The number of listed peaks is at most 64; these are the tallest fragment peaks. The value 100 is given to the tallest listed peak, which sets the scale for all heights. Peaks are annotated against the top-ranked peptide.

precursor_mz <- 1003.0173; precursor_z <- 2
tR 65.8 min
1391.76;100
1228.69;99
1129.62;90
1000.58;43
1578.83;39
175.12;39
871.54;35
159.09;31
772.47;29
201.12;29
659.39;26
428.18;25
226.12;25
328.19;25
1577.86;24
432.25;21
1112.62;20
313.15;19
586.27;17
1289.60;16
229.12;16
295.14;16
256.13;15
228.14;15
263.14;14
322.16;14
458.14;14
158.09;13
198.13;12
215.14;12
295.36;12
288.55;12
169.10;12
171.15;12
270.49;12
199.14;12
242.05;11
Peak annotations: 175.12 = y1 | 432.25 = y4 | 659.39 = y6 | 772.47 = y7 | 871.54 = y8 | 1000.58 = y9 | 1129.62 = y10 | 1228.69 = y11 | 1391.76 = y12 | 1577.86 = y13 | 226.12 = b3 | 313.15 = b4 | 428.18 = b5 | 158.09 = y1-NH3 | 1112.62 = y10-NH3 | 295.14 = b4-H2O | 198.13 = a3 | 169.10 = internal PA | 201.12 = internal VE-CO | 228.14 = internal LN | 229.12 = internal VE | 256.13 = internal PAS | 263.14 = internal YV | 159.09 = imm(W)
Best match: GPASDWYVEEVILNSAVR (90%)
Mods: none; Molecular formula: C90H137N23O29; Explained intensity: 79%; Order not fixed by the main ion series: G1-A3, L13-N14, S15-V17

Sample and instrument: Sample details: organism: Pseudodiploria clivosa; material: coral nubbin (tissue with skeleton). Digested with trypsin. The mass spectrometer used for acquisition was Orbitrap Fusion Lumos.